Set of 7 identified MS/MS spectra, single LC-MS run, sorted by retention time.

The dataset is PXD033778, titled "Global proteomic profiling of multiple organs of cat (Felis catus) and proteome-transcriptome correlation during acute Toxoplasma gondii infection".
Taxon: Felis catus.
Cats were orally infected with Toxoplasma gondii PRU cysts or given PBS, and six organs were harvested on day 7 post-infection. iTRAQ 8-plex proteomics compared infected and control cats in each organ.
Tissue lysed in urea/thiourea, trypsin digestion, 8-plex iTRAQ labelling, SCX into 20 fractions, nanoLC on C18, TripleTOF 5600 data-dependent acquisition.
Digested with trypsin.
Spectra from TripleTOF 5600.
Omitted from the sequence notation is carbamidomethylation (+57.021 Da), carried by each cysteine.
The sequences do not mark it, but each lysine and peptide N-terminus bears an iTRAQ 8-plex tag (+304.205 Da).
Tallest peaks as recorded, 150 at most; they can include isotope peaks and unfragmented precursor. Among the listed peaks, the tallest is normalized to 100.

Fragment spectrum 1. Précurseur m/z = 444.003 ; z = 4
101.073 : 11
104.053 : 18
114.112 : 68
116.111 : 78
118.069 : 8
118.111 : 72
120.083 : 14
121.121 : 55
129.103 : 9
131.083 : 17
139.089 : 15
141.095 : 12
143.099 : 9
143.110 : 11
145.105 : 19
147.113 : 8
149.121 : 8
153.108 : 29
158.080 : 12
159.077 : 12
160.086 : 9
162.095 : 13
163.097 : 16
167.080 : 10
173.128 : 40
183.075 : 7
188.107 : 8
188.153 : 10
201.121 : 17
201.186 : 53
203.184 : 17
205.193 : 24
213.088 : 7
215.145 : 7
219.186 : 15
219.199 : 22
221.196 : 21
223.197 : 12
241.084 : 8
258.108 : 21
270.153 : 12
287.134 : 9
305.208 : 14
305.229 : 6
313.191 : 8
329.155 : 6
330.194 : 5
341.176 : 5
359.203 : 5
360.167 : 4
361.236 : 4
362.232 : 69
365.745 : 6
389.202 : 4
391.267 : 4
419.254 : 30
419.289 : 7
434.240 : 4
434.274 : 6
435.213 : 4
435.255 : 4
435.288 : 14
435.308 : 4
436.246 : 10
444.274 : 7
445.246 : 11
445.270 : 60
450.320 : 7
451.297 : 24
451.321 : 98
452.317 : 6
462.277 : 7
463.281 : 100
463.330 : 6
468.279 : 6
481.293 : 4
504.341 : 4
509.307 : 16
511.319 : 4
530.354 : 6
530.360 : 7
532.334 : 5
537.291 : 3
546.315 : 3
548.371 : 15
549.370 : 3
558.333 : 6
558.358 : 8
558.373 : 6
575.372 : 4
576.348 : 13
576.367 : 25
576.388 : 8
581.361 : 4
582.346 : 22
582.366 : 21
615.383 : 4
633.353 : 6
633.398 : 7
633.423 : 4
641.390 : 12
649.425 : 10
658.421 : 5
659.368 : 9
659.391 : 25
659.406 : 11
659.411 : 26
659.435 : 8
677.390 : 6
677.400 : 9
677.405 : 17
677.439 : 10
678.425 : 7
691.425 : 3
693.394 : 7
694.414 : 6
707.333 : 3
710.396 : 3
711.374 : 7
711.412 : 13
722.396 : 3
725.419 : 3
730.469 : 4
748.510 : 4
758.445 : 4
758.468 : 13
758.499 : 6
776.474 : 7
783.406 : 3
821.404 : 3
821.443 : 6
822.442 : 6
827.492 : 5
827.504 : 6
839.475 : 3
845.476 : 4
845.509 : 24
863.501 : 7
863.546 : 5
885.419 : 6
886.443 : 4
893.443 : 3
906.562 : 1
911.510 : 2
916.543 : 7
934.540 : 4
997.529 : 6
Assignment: GTITVSAQEMK, probability 99%
Chemical formula: C62[13C]14H133N19[15N]2O24S | Calculated monoisotopic mass: 1771.9963 Da | Matched intensity: 40% | Backbone bonds with an ion: 10 of 10
Marked peaks:
104.053: M immonium
114.112: reporter
116.111: reporter
118.111: reporter
121.121: reporter
287.134: int. SAQ
362.232: b1+
435.288: a2+
451.321: y1+
463.281: b2+
548.371: a3+
549.370: a3+ isotope
558.358: b3-H2O+
576.367: b3+
582.366: y2+
659.406: b4-H2O+
677.405: b4+
693.394: y3-H2O+
711.412: y3+
758.468: b5-H2O+
776.474: b5+
821.443: y4-H2O+
822.442: y4-H2O+ isotope
839.475: y4+
845.509: b6-H2O+
863.501: b6+
916.543: b7-H2O+
934.540: b7+
997.529: y6+

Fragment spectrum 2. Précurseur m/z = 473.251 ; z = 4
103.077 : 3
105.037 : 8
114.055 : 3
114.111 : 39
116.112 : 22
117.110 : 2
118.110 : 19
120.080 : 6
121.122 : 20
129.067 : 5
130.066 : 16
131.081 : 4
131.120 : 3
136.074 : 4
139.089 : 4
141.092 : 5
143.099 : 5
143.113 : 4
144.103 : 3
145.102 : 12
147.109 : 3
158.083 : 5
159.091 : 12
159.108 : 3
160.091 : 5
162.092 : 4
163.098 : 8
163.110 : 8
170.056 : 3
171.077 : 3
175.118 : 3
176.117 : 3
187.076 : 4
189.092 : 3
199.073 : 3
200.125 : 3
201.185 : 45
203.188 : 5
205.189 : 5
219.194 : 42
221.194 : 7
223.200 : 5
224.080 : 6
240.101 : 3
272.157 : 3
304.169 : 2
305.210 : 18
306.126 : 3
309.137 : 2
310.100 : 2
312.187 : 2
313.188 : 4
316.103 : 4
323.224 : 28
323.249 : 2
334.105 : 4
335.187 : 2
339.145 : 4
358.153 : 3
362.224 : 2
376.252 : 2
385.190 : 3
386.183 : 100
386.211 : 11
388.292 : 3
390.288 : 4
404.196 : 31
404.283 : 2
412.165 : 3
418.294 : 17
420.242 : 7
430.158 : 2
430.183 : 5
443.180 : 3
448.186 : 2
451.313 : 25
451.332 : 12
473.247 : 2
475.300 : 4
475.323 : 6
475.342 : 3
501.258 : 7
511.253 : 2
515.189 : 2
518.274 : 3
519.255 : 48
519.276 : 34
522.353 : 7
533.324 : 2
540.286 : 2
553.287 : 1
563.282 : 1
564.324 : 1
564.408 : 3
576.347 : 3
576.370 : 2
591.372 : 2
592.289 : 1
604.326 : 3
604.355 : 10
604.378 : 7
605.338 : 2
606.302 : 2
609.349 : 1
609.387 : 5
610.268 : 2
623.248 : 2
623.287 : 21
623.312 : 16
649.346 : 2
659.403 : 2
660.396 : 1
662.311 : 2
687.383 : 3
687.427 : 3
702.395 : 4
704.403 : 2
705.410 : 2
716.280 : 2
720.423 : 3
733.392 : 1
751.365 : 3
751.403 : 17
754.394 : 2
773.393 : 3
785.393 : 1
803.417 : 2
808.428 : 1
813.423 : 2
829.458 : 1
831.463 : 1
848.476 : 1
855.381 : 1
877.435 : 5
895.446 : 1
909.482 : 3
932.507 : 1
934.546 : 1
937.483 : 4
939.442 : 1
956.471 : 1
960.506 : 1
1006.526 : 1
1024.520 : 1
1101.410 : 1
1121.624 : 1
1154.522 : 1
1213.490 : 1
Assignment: LGEM[+15.9949]WSEQSAK, probability 90%
Chemical formula: C68[13C]14H132N20[15N]2O26S | Calculated monoisotopic mass: 1888.9814 Da | Matched intensity: 24% | Backbone bonds with an ion: 9 of 10
Marked peaks:
114.111: reporter
116.112: reporter
117.110: reporter
118.110: reporter
121.122: reporter
159.091: W immonium
305.210: cleaved tag
418.294: b1+
451.313: y1+
475.323: b2+
522.353: y2+
576.370: a3+
591.372: y3-H2O+
604.355: b3+
609.387: y3+
720.423: y4-NH3+
733.392: b4-H2O+
751.403: b4+
848.476: y5-H2O+
909.482: a5+
937.483: b5+
960.506: b6-CH4SO+
1024.520: b6+

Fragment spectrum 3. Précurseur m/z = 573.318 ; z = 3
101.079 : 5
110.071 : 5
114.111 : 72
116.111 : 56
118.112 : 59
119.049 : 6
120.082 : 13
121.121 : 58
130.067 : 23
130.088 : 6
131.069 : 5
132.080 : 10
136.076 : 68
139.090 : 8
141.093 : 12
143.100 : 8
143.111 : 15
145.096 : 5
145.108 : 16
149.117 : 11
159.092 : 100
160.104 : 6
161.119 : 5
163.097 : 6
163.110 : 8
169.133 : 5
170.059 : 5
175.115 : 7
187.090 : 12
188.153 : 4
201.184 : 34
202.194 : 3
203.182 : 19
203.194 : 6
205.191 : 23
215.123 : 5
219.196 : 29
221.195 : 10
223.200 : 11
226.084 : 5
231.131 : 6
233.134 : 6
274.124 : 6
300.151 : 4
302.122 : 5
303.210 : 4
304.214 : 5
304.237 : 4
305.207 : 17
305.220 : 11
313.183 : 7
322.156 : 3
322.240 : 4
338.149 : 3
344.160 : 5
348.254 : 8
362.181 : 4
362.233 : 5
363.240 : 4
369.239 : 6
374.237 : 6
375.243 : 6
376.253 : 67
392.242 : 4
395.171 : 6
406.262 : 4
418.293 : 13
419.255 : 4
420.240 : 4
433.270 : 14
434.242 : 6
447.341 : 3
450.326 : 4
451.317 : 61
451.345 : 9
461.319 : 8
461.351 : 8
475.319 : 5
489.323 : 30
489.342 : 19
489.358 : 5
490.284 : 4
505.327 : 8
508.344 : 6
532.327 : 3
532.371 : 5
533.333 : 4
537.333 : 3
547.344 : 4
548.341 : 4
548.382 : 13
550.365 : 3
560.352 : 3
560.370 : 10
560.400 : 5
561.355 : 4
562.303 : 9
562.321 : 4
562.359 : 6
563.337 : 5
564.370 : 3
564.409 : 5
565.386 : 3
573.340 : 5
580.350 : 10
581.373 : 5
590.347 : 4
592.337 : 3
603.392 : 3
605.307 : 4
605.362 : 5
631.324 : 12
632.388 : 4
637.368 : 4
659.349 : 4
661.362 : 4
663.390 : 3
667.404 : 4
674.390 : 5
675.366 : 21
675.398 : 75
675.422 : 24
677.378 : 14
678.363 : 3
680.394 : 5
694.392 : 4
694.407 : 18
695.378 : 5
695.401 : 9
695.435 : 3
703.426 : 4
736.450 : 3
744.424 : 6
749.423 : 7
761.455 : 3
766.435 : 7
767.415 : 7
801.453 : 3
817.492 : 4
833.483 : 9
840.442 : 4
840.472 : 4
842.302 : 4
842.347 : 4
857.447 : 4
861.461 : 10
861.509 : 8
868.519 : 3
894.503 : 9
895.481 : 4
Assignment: AIADWYNEK, probability 90%
Chemical formula: C65[13C]14H120N18[15N]2O22 | Calculated monoisotopic mass: 1716.9296 Da | Matched intensity: 45% | Backbone bonds with an ion: 8 of 8
Marked peaks:
114.111: reporter
116.111: reporter
118.112: reporter
121.121: reporter
136.076: Y immonium
159.092: W immonium
348.254: a1+
376.253: b1+
420.240: y4-H2O++
451.317: y1+
489.342: b2+
532.371: a3+
560.370: b3+
562.359: y2-H2O+
563.337: y2-NH3+
580.350: y2+
675.398: b4+
677.378: y3-NH3+
694.407: y3+
833.483: a5+
840.442: y4-NH3+
861.461: b5+

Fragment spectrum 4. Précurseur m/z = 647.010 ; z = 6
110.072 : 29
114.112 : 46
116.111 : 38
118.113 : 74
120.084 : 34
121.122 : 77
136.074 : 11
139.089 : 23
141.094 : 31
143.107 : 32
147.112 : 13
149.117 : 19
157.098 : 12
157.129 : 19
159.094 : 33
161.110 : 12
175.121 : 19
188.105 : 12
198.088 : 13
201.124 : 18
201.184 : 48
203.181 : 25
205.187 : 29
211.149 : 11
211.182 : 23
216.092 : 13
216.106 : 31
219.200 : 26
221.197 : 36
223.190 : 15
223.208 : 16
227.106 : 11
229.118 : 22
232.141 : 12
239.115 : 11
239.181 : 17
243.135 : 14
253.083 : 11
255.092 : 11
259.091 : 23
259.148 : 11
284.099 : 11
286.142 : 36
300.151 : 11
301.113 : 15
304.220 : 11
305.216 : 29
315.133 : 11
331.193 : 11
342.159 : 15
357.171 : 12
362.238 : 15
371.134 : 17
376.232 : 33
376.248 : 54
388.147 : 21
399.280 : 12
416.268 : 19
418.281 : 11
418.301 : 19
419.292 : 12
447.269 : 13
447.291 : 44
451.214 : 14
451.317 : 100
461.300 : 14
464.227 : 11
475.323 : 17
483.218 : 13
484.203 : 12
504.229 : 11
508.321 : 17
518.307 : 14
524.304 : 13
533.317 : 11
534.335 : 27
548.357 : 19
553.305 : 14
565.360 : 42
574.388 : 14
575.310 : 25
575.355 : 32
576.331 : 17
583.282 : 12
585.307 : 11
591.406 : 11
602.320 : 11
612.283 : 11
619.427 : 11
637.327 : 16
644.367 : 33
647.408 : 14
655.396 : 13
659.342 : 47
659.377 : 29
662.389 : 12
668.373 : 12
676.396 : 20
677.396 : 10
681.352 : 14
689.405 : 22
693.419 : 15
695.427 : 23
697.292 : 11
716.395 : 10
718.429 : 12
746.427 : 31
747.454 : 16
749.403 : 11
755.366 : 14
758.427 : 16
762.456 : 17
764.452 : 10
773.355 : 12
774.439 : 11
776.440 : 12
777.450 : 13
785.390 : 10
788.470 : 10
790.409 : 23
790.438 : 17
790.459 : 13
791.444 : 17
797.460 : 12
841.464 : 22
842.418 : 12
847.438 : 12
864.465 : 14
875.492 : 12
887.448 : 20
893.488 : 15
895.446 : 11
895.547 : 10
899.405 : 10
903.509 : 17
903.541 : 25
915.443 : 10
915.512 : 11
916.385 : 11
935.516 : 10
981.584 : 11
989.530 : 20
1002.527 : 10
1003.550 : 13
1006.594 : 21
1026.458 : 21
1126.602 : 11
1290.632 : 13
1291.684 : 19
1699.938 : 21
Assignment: AAQSQLSQGDLVVAIDGINTDTMTHLEAQNK, probability 90%
Chemical formula: C150[13C]14H274N46[15N]2O57S | Calculated monoisotopic mass: 3876.0149 Da | Matched intensity: 29% | Backbone bonds with an ion: 12 of 30
Marked peaks:
110.072: H immonium
114.112: reporter
116.111: reporter
118.113: reporter
121.122: reporter
286.142: int. GDL
301.113: int. QGD
376.248: b1+
388.147: int. SQGD
419.292: a2+
447.291: b2+
451.317: y1+
565.360: y2+
575.355: b3+
644.367: b4-H2O+
662.389: b4+
676.396: y3-NH3+
677.396: y3-NH3+ isotope
693.419: y3+
764.452: y4+
790.438: b5+
791.444: b5+ isotope
875.492: y5-H2O+
893.488: y5+
895.446: y13-NH3++
903.509: b6+
1006.594: y6+
1126.602: y7-NH3+

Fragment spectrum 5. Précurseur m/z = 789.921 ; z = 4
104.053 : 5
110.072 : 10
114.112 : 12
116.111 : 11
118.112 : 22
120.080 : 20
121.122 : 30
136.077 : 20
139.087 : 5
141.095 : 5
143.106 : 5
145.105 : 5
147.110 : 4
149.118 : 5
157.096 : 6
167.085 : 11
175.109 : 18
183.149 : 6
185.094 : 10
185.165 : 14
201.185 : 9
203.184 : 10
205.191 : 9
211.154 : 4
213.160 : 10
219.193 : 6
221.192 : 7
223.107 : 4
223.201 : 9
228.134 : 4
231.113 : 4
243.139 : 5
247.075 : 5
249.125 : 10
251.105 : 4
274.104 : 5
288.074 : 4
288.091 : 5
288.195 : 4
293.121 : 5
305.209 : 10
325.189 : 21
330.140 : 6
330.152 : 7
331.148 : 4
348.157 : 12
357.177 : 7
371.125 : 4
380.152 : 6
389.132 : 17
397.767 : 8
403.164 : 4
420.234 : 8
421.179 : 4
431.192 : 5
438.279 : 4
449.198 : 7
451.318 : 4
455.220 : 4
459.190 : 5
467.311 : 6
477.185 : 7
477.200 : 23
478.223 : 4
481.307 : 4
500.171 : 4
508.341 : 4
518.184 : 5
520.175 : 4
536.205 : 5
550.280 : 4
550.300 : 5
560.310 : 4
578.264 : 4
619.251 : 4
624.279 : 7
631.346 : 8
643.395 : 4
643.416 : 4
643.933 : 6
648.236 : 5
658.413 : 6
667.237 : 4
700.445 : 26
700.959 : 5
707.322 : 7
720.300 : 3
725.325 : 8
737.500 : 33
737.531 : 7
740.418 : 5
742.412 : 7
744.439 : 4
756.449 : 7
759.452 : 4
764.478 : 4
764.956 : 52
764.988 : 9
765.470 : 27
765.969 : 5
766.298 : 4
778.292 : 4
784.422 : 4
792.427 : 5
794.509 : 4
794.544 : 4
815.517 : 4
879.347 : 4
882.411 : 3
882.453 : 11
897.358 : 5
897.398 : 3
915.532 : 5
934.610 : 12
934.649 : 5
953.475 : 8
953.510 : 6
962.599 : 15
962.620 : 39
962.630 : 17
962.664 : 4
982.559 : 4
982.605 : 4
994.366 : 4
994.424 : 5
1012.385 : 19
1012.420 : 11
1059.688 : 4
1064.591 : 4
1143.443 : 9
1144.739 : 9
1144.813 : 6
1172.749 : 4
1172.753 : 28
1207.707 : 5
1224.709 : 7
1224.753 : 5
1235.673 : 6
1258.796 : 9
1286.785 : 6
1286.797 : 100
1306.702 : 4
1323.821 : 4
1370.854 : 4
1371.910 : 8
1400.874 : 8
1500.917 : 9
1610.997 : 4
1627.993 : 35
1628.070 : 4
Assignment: KGPAPLNLEVPSYEFTGDDMVIVG, probability 90%
Chemical formula: C129[13C]14H226N32[15N]2O43S | Calculated monoisotopic mass: 3155.6674 Da | Matched intensity: 37% | Backbone bonds with an ion: 10 of 23
Marked peaks:
104.053: M immonium
114.112: reporter
116.111: reporter
118.112: reporter
121.122: reporter
136.077: Y immonium
157.096: y2-H2O+
175.109: y2+
274.104: int. TGD
288.195: y3+
305.209: cleaved tag
357.177: int. NLE
397.767: b2++
700.445: b8++
737.500: b1+
756.449: b9-NH3++
764.956: b9++
962.620: b4+
1172.753: b6+
1258.796: a7+
1286.797: b7+
1627.993: b10+

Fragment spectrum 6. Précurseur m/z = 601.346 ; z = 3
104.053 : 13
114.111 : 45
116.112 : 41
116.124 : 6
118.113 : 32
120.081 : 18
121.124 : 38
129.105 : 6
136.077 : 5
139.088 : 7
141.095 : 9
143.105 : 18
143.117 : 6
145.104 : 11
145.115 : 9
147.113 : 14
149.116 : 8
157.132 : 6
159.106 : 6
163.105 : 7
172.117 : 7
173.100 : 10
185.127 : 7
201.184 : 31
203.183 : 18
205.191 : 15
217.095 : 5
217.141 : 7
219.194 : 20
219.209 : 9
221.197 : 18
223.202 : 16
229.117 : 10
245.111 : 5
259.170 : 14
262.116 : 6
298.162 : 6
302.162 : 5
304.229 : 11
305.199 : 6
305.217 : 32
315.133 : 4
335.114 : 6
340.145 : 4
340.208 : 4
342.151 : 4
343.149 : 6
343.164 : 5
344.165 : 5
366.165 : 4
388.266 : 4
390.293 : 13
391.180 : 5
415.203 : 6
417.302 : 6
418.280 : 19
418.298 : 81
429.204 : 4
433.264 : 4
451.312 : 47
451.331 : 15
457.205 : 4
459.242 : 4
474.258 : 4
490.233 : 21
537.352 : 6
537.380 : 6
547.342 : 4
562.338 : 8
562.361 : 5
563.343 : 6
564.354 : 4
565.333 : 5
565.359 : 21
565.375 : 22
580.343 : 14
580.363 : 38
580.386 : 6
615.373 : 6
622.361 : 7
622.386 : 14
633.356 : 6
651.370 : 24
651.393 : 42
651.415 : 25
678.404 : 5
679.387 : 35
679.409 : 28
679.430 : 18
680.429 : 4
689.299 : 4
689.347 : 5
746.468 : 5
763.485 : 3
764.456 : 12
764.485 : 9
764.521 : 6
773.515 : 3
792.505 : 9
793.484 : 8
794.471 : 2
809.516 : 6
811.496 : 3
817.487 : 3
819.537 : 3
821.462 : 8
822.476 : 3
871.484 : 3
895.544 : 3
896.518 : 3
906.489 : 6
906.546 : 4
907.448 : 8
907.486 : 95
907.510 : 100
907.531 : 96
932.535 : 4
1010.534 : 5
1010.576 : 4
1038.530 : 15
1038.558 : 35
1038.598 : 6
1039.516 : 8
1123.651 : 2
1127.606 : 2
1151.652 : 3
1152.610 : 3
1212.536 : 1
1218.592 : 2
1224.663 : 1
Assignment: IFGGLDMLAEK, probability 99%
Chemical formula: C68[13C]14H136N18[15N]2O22S | Calculated monoisotopic mass: 1801.0269 Da | Matched intensity: 36% | Backbone bonds with an ion: 10 of 10
Marked peaks:
104.053: M immonium
114.111: reporter
116.112: reporter
118.113: reporter
262.116: int. FGG
418.298: b1+
451.312: y1+
537.380: a2+
562.361: y2-H2O+
565.359: b2+
580.363: y2+
622.386: b3+
651.393: y3+
651.415: a4+
679.409: b4+
746.468: y4-H2O+
764.485: y4+
792.505: b5+
907.510: b6+
1010.534: y6+
1038.558: b7+
1123.651: y7+
1151.652: b8+

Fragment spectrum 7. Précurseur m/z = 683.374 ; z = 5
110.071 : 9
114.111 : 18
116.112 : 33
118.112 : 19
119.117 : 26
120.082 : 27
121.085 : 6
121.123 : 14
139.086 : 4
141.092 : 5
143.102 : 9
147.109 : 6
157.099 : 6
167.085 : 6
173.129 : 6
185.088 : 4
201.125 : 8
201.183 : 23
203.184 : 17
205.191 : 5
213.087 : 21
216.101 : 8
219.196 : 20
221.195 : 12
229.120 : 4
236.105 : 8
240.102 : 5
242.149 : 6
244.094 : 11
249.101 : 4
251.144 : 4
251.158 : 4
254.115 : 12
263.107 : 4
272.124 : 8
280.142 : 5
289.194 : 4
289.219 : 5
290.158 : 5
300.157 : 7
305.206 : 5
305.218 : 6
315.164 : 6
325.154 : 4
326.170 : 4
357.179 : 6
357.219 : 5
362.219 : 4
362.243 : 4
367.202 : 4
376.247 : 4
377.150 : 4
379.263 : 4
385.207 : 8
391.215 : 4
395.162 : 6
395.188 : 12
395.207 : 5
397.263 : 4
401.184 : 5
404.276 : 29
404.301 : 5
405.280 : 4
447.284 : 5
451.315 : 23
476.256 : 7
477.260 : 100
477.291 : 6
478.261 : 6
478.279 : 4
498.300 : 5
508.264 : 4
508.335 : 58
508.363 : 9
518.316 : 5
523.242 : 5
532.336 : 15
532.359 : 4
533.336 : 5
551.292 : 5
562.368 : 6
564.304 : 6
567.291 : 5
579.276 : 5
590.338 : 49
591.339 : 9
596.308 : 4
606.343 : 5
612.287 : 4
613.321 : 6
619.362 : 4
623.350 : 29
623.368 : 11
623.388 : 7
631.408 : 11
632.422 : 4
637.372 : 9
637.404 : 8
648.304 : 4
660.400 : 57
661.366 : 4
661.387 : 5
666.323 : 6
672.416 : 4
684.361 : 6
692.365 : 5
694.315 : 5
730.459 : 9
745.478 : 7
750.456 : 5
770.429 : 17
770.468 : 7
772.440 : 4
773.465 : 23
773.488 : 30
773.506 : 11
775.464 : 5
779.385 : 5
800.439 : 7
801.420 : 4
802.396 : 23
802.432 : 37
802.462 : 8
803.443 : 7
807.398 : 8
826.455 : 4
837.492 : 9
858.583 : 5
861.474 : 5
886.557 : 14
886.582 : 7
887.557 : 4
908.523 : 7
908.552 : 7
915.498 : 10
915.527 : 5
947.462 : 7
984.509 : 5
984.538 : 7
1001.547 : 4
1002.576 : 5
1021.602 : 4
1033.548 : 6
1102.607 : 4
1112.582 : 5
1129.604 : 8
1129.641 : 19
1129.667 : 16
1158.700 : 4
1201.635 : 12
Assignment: GDIPDLSQAPSSLLDALEQHLASLEGK, probability 90%
Chemical formula: C135[13C]14H246N38[15N]2O50 | Calculated monoisotopic mass: 3411.8347 Da | Matched intensity: 34% | Backbone bonds with an ion: 13 of 26
Marked peaks:
110.071: H immonium
114.111: reporter
116.112: reporter
118.112: reporter
119.117: reporter
121.123: reporter
272.124: int. PSS
326.170: int. DIP
377.150: int. EQH-H2O
385.207: int. PSSL
395.162: int. EQH
451.315: y1+
477.260: b2+
478.261: b2+ isotope
508.335: y2+
590.338: b3+
591.339: b3+ isotope
619.362: y3-H2O+
637.372: y3+
750.456: y4+
800.439: y12++
802.432: b5+
837.492: y5+
908.523: y6+
915.498: b6+
984.538: b7-H2O+
1021.602: y7+
1112.582: b8-H2O+
1201.635: b9+